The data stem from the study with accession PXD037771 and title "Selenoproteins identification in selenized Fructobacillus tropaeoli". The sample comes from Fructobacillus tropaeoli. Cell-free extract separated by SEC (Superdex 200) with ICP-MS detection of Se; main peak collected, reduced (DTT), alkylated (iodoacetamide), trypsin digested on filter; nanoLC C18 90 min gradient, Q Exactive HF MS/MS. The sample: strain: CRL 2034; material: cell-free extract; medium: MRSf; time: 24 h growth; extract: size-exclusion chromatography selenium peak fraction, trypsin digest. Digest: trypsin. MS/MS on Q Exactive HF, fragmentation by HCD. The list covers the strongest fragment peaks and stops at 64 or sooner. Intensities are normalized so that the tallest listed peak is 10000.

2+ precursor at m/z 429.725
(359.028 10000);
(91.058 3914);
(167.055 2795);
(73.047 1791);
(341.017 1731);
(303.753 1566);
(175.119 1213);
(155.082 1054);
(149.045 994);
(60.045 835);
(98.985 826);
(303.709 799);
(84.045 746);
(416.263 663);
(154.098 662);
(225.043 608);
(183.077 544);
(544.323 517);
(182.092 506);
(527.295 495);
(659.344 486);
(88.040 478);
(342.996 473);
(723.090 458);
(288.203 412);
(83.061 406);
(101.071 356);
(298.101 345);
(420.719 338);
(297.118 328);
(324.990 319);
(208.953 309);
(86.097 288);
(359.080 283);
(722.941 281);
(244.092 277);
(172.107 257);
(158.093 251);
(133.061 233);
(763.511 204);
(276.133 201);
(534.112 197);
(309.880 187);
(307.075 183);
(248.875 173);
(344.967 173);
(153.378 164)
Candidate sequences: {"QADQQLR": "99%"}
Mods: none
Molecular formula: C34H59N13O13
Calculated mass: 857.4355 Da
Share of listed intensity explained: 20%
Backbone bonds with an ion: 5 of 6
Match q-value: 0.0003
Protein: Large ribosomal subunit protein uL1 (rplA, A0A3F3H4S8)
Measured neutral mass: 857.435 Da
Residues the ladder does not order: Q1-A2
Ions assigned: y(1) (175.119), y(2) (288.203), y(3) (416.263), y(4) (544.323), y(5) (659.344), y(1)-NH3 (158.093), y(4)-NH3 (527.295), b(2)-H2O (182.092), b(2)-NH3 (183.077), b(3)-H2O (297.118), b(3)-NH3 (298.101), a(1) (101.071), a(2) (172.107), precursor-H2O 2+ (420.719), imm(Q-NH3) (84.045), imm(L/I) (86.097), imm(D) (88.040)